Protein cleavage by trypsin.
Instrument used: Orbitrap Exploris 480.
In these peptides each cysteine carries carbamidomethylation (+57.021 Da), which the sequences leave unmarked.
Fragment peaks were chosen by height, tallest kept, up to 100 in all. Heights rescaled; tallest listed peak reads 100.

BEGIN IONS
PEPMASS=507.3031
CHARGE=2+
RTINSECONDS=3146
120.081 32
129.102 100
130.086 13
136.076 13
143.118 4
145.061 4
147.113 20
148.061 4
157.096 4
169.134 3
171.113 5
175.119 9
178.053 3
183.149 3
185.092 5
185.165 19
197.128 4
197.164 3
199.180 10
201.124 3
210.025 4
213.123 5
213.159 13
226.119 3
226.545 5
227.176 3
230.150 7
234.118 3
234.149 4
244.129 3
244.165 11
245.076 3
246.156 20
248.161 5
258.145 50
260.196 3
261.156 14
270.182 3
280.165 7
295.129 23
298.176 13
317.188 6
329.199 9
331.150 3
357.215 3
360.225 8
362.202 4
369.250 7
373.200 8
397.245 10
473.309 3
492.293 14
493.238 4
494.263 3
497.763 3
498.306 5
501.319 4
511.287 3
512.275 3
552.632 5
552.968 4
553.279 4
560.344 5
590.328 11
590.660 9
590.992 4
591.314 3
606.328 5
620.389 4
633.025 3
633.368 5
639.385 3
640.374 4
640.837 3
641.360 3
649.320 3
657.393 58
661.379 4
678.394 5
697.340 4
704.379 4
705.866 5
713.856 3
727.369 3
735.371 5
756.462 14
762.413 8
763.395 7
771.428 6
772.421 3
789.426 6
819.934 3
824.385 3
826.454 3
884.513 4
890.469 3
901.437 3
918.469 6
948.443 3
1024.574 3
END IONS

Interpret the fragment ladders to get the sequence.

Since the precursor at m/z 507.3031 has charge 2+, its neutral mass is 1012.592 Da.

The y series goes from the C-terminus, and its starting value is water plus a proton (19.018):
y1 147.113: +128.095 = K
y2 261.156: +114.043 = N
y3 360.225: +99.069 = V
y4 473.309: +113.084 = L/I
y5 560.344: +87.035 = S
y6 657.393: +97.049 = P
y7 756.462: +99.069 = V
Spacing between the final y ion and MH+: 257.14 = a gap, perhaps E + K, or R + T

b series (read from the N-terminus; start 1.007, a proton):
b2 145.061: +144.054 = a gap, perhaps G + S
b3 258.145: +113.084 = L/I
b4 357.215: +99.070 = V

Result: (144.054 Da)LVPSLVNK, incomplete where a mass is shown. Leu and Ile weigh the same, so both are written L.

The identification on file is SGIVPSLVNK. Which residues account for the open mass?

SG accounts for the 144.054 gap (calc. 144.053).
Total: 1012.592 Da calculated, 1012.592 Da from the precursor.

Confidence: confident
Interpreted peaks: 129.102 [y1-H2O], 130.086 [y1-NH3], 145.061 [b2], 147.113 [y1], 230.150 [a3], 244.129 [y2-NH3], 258.145 [b3], 261.156 [y2], 270.182 [int GIV], 280.165 [int PSL-H2O], 298.176 [int PSL], 329.199 [y6++], 357.215 [b4], 360.225 [y3], 397.245 [int IVPS], 473.309 [y4], 511.287 [int PSLVN], 560.344 [y5], 639.385 [y6-H2O], 657.393 [y6], 756.462 [y7]